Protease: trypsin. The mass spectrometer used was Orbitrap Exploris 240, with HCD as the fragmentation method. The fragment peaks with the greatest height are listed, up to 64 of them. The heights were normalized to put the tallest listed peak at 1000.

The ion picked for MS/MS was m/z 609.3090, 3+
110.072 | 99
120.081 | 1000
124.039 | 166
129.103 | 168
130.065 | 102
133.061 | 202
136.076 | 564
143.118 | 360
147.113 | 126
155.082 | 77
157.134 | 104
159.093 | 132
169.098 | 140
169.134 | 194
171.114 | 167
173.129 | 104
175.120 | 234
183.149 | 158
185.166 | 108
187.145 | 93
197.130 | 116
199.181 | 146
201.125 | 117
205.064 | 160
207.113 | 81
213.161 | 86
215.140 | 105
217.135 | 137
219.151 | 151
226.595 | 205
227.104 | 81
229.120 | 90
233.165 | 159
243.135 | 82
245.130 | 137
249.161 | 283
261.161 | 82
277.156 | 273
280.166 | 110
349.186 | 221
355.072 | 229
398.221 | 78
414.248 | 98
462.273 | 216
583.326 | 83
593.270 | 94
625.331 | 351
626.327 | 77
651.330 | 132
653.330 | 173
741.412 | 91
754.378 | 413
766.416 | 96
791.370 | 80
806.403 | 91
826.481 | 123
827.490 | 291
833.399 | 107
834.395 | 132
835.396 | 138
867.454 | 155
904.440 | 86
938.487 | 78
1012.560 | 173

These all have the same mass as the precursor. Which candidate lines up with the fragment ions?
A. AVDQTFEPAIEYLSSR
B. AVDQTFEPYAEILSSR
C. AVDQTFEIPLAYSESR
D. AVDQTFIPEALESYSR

AVDQTFEPAIEYLSSR (A). Matched b and y ions per candidate: 9 for A, 6 for B, 4 for C and 3 for D.

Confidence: 0.99
Ion assignments:
Imm-F: 120.08
Imm-Y: 136.08
a2+: 143.12
b2+: 171.11
y1+: 175.12
y2-NH3+: 245.13
y3+: 349.19
y4+: 462.27
y5+: 625.33
y6+: 754.38
b7+: 791.37
y7+: 867.45
y8+: 938.49